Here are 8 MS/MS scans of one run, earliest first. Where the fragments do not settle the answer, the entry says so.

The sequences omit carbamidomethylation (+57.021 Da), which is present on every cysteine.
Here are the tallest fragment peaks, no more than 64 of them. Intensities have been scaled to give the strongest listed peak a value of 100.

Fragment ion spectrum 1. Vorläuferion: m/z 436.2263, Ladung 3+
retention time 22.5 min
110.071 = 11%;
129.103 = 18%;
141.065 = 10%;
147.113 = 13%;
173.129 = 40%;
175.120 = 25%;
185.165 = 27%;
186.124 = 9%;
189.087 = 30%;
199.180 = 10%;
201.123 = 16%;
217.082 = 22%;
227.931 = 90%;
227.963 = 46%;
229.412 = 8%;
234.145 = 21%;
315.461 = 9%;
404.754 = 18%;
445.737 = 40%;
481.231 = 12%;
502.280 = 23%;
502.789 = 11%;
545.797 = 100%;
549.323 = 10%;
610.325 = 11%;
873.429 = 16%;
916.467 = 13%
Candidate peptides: unknown

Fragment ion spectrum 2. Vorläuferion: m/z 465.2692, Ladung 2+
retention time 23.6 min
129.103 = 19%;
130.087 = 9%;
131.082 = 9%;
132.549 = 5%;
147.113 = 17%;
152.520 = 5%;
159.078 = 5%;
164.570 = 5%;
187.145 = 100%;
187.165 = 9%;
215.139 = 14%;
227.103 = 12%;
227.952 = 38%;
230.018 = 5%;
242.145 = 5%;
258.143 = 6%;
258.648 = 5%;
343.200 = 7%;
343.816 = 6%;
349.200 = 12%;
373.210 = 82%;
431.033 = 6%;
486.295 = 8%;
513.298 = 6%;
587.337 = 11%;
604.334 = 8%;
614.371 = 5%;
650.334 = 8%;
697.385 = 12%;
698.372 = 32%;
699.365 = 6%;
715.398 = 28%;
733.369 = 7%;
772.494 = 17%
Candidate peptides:
#1 TLQTLPEK 90%
Assignments: 187.145: a2+; 373.210: y3+; 698.372: y6-NH3+; 715.398: y6+; 129.103: y1-H2O+; 147.113: y1+; 215.139: b2+; 349.200: y6-H2O++; 227.103: int PE; 697.385: y6-H2O+; 587.337: y5+; 130.087: y1-NH3+; 486.295: y4+; 343.200: b3+; 258.143: y2-H2O+

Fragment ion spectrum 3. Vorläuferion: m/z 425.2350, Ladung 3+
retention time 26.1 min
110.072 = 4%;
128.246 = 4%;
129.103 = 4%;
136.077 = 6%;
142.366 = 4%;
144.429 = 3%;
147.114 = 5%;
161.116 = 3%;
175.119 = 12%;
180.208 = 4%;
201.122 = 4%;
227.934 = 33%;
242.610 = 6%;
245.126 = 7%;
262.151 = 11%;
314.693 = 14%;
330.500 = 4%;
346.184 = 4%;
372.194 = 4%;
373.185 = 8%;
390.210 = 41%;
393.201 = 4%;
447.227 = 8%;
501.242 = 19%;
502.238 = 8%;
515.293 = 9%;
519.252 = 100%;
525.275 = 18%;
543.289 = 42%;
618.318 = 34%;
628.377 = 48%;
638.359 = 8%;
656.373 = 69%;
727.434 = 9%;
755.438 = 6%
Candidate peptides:
#1 ERLGSLVEQSR 98%
Assignments: 519.252: y4+; 656.373: b6+; 628.377: a6+; 543.289: b5+; 390.210: y3+; 618.318: y5+; 501.242: y4-H2O+; 525.275: b5-H2O+; 175.119: y1+; 262.151: y2+; 515.293: a5+; 373.185: y3-NH3+; 638.359: b6-H2O+; 245.126: y2-NH3+; 755.438: b7+; 201.122: int SL

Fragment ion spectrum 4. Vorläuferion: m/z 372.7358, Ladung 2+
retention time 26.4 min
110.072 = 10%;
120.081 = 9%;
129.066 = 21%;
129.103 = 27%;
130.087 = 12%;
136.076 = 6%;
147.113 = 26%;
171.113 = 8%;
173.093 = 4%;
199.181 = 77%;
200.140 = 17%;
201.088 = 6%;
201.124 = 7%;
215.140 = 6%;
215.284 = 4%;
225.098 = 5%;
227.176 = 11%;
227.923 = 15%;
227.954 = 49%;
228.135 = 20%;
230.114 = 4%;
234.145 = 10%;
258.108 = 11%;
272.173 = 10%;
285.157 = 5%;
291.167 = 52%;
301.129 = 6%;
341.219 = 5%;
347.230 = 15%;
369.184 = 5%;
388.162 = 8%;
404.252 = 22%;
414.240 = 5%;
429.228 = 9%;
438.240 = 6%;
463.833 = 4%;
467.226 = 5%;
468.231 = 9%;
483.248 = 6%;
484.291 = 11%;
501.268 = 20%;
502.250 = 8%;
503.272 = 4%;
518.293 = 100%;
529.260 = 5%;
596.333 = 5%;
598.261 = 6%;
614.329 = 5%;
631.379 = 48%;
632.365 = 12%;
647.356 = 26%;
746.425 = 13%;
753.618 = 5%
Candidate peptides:
#1 LINIGSK 95%
Assignments: 518.293: y5+; 199.181: a2+; 291.167: y3+; 631.379: y6+; 129.103: y1-H2O+; 147.113: y1+; 404.252: y4+; 228.135: int IN; 501.268: y5-NH3+; 200.140: int IN-CO; 130.087: y1-NH3+; 227.176: b2+; 234.145: y2+; 285.157: int NIG; 341.219: b3+
Apparently also in the isolation window: IGAEVYHSLK [z=3] - 171.113: b2+; 347.230: y3+; 484.291: y4+; 647.356: y5+; 746.425: y6+

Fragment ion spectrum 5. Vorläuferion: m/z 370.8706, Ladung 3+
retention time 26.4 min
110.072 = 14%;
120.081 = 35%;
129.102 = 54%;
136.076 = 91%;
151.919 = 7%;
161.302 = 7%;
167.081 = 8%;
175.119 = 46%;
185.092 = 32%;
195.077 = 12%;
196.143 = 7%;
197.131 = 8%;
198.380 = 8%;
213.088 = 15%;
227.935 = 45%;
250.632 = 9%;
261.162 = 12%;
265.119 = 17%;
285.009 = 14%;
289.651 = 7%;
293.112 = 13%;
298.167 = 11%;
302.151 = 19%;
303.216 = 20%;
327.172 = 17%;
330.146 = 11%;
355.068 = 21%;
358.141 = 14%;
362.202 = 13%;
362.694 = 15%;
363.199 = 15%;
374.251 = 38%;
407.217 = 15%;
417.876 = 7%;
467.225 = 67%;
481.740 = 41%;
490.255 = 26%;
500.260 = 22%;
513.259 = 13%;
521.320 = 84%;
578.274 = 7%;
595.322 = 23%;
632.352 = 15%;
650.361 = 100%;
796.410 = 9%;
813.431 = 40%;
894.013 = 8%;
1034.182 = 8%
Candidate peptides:
#1 VPTFAYEKR 70%
Assignments: 136.076: Y immonium; 175.119: y1+; 813.431: y6+; 120.081: F immonium; 595.322: y4+; 303.216: y2+; 407.217: y6++; 298.167: y4++; 796.410: y6-NH3+; 197.131: b2+; 289.651: y4-NH3++

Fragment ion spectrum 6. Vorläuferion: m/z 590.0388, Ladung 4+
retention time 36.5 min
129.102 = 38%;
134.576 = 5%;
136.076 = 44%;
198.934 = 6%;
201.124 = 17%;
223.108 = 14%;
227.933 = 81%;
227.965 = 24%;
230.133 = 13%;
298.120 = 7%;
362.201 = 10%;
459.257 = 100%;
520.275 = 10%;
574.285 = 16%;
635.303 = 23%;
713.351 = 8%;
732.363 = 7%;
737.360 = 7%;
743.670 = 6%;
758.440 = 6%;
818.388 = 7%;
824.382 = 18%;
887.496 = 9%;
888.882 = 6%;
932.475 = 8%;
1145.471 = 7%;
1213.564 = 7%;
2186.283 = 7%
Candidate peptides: not identified

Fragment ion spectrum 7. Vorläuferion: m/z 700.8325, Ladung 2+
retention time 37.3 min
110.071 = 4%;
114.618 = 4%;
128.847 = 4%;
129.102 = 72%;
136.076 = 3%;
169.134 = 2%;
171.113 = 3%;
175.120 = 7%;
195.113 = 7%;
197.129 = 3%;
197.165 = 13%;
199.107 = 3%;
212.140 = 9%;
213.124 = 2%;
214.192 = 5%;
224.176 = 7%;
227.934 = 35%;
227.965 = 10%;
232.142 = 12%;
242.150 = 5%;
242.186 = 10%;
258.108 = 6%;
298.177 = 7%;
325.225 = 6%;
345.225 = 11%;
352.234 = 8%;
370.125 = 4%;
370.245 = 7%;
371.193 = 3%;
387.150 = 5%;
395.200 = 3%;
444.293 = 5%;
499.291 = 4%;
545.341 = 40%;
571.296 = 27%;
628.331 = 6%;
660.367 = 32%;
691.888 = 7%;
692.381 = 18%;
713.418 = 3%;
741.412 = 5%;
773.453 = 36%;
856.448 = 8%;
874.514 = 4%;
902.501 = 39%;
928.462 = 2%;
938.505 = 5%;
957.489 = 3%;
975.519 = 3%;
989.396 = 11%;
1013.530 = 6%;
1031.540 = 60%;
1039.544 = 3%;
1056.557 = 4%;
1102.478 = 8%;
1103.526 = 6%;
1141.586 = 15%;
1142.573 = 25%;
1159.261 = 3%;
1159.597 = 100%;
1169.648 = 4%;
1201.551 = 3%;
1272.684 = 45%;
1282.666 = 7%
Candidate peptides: no confident match
Part of the spectrum fits: KIQEELDTVIGR [z=2] - 175.120: y1+; 232.142: y2+; 242.186: b2+; 345.225: y3+; 370.245: b3+; 444.293: y4+; 499.291: b4+; 545.341: y5+; 628.331: b5+; 660.367: y6+; 741.412: b6+; 773.453: y7+; 957.489: b8+; 1031.540: y9+; 1056.557: b9+; 1159.597: y10+; 1169.648: b10+; 1272.684: y11+

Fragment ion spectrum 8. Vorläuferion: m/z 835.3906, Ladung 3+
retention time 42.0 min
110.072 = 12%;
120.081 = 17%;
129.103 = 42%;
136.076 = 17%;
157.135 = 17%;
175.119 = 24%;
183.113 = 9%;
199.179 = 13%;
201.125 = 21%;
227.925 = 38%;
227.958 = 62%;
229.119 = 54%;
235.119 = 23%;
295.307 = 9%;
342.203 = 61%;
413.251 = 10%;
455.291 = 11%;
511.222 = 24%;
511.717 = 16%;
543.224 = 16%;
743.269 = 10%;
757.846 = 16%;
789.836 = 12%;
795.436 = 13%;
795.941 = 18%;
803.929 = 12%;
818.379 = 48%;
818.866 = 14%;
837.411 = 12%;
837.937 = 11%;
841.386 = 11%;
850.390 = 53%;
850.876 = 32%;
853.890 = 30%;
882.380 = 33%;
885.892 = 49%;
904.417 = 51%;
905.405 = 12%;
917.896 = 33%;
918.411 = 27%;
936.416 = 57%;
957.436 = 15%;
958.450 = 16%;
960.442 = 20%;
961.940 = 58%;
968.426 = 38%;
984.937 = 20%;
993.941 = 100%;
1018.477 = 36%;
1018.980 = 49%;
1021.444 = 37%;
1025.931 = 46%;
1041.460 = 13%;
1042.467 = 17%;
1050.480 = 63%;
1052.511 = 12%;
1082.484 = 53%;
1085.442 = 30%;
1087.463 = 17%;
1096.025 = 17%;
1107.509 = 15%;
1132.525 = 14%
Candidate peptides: none found

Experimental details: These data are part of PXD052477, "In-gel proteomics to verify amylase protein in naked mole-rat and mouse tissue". Species in the dataset: Mus musculus and Heterocephalus glaber. The study asks how naked mole-rat hearts handle glycogen under anoxia and whether amylase protein is present in naked mole-rat and mouse organs. Heart, liver and brain homogenates from both species were separated by SDS-PAGE, and bands in the expected amylase size ranges were excised and analysed by proteomics to verify amylase. Sample details: extract: in-gel tryptic digest. Digestion: trypsin. Fragmentation: HCD; instrument: Orbitrap Exploris 480.